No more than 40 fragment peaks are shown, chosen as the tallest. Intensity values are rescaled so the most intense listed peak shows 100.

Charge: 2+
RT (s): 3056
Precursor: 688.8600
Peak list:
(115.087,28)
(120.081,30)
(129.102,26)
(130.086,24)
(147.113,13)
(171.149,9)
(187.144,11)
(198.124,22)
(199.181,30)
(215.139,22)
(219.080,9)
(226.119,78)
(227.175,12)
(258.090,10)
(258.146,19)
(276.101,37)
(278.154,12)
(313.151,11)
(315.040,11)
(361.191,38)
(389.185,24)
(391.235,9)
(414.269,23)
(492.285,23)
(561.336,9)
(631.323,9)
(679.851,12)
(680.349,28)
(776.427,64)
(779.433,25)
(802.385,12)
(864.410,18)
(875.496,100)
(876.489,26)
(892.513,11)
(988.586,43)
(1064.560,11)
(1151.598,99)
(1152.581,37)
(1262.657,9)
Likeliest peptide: PQSGDLTSVTLMK [0.99]
Modified residues: none
Molecular formula: C58H101N15O21S
Calculated monoisotopic mass: 1375.7017 Da
Matched intensity: 52%
From protein: WD repeat-containing protein 55 (WDR55, Q9H6Y2)
Neutral mass: 1375.705 Da
Peak identities: 147.113 y1, 278.154 y2, 391.235 y3, 492.285 y4, 779.433 y7, 892.513 y8, 1064.560 y10, 1151.598 y11, 226.119 b2, 313.151 b3, 129.102 y1-H2O, 130.086 y1-NH3, 875.496 y8-NH3, 631.323 y12-H2O++, 198.124 a2, 679.851 precursor-H2O++, 680.349 precursor-NH3++, 187.144 int(LT-CO), 215.139 int(LT)

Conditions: Biological source: Homo sapiens. Frag. method: HCD.